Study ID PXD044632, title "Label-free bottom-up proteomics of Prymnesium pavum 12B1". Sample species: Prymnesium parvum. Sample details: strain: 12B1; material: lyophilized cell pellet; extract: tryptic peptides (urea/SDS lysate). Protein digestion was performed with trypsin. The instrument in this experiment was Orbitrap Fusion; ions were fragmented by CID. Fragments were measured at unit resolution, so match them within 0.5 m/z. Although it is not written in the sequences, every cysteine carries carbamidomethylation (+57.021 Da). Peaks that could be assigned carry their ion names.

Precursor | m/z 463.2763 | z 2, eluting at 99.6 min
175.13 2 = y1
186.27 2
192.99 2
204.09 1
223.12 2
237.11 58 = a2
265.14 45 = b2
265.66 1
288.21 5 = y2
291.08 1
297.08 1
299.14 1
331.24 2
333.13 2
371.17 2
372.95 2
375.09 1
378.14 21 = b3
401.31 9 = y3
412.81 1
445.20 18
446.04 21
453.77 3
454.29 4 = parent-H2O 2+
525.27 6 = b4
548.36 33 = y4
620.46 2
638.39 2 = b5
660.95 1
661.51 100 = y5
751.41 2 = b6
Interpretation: TYLFLLR
Assignment confidence: 0.99
Error: -5.7 ppm; Intensity explained: 81%; Cleavages seen: 5 of 6; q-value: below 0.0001; Protein match: glycine--tRNA ligase (AB1Y20_018884, A0AB34JPR1); Residues: 309-315; Taxon: Prymnesium parvum